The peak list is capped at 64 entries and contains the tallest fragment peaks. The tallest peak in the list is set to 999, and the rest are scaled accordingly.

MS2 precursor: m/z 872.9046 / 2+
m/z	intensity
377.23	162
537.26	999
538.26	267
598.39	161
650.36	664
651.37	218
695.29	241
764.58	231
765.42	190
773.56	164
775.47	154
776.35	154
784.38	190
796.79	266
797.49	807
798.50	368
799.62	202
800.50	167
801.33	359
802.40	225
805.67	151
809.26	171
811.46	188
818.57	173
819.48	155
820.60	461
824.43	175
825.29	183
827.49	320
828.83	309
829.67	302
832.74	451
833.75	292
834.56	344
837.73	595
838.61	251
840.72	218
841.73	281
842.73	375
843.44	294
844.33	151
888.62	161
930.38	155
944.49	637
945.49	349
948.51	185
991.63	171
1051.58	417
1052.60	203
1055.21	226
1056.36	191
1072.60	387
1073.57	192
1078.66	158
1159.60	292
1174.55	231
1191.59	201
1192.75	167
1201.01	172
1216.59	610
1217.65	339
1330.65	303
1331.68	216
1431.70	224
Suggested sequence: AGANTNGSQFFIC(+57.02)TEK (99%)
Modifications: carbamidomethylation on C13
Monoisotopic mass: 1743.7886 Da
Precursor error: +3.4 ppm
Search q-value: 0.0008
Precursor neutral mass: 1743.795 Da
Termini: one end was not made by the enzyme
Residues the ladder does not order: G2-A3, T14-K16
Fragment annotation:
| m/z | ion |
|---|---|
| 537.26 | y4 |
| 797.49 | y6 |
| 650.36 | y5 |
| 944.49 | y7 |
| 1216.59 | y10 |
| 837.73 | y15++ |
| 1072.60 | y8 |
| 798.50 | y6 isotope |
| 801.33 | b9 |
| 945.49 | y7 isotope |
| 1217.65 | y10 isotope |
| 1330.65 | y11 |
| 1159.60 | y9 |
| 538.26 | y4 isotope |
| 802.40 | b9 isotope |
| 1431.70 | y12 |
| 651.37 | y5 isotope |
| 1331.68 | y11 isotope |
| 1191.59 | b12-NH3 |
| 1073.57 | y8 isotope |
| 784.38 | b9-NH3 |
| 948.51 | b10 |
| 1192.75 | b12-NH3 isotope |
| 773.56 | y13++ |
| 377.23 | y3 |
| 930.38 | b10-H2O |

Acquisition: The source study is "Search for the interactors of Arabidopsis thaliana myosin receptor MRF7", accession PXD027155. Sample organism: Arabidopsis thaliana. Recorded for this sample: strain: Col-0; material: whole seedlings; genotype: wild type; treatment: GFP-Trap pull-down; time: 2 weeks; medium: half-strength MS agar; extract: GFP-Trap co-immunoprecipitate, in-gel trypsin digest. Proteolysis was carried out with trypsin. Mass spectrometer LTQ Orbitrap Velos, fragmentation CID. Fragment m/z values are accurate only to about 0.5.